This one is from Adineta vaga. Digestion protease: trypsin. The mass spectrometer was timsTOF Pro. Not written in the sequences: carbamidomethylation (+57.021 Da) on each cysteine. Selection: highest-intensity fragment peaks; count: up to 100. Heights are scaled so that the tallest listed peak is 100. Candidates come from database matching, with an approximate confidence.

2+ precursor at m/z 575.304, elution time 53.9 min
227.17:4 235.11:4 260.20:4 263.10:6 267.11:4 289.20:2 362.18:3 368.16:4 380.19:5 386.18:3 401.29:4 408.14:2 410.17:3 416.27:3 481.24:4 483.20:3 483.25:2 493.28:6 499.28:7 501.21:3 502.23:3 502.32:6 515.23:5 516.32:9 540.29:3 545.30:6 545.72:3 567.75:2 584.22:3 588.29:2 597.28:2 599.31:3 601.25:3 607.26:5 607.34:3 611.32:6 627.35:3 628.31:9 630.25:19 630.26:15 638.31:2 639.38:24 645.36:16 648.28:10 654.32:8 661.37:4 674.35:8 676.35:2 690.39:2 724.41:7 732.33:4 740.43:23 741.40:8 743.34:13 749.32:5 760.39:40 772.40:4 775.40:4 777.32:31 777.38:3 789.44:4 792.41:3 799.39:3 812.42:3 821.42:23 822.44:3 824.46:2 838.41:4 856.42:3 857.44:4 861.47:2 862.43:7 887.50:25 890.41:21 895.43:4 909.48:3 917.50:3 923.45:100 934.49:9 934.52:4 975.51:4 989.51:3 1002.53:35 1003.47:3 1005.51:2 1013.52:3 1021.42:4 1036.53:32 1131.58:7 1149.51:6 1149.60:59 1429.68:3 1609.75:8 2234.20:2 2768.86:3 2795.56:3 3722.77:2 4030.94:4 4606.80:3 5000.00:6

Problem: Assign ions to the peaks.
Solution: a2 at 235.11, y2 at 260.20, b2 at 263.10, int. HEI-H2O at 362.18, int. HEI at 380.19, int. FTH at 386.18, b3 at 410.17, int. THEI at 481.24, int. HEIL at 493.28, int. DFTH at 501.21, y4 at 502.32, int. FTHE at 515.23, b5-H2O at 630.26, y5 at 639.38, b5 at 648.28, y6 at 740.43, a6 at 749.32, b6 at 777.32, y7 at 887.50, b7 at 890.41, y8 at 1002.53, precursor at 1149.60

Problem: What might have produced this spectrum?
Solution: FDFTHEILK
P(correct): 99%
Next best: none close